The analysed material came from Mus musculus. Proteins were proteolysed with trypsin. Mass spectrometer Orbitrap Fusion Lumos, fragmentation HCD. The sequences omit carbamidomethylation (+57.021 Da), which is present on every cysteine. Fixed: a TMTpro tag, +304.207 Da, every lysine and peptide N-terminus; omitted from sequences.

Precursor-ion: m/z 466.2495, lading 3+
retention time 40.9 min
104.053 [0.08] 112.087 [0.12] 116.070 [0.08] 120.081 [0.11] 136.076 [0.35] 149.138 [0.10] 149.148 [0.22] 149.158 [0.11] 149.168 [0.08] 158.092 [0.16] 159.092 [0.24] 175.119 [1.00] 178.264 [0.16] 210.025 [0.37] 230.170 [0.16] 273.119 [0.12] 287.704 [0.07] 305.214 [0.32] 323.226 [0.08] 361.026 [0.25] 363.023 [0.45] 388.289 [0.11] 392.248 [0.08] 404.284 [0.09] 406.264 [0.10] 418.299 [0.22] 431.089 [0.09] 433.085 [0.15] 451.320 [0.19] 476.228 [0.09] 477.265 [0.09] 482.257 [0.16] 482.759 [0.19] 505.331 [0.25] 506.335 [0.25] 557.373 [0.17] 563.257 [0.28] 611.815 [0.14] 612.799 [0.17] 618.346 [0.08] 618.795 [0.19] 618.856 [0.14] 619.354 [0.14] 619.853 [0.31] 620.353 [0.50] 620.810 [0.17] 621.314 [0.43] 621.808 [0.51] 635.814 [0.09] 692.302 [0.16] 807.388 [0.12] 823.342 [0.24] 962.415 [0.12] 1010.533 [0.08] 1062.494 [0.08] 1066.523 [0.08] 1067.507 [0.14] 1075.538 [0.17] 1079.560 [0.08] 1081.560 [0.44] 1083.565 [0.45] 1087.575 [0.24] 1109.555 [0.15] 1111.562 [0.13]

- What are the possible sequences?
  1. LRMESWDR	99%

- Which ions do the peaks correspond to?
  104.05  imm. M
112.09  imm. R-NH3
158.09  y1-NH3
159.09  imm. W
175.12  y1
273.12  y2-NH3
287.70  b2(2+)
305.21  intact tag
418.30  b1
476.23  y3
557.37  b2-NH3
563.26  y4
611.82  b7(2+)
692.30  y5
823.34  y6
962.42  y7-NH3

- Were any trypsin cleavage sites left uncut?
  1 missed, following R2.

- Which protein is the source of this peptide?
  NADH dehydrogenase [ubiquinone] 1 beta subcomplex subunit 9 (Ndufb9, Q9CQJ8), residues 128 to 135.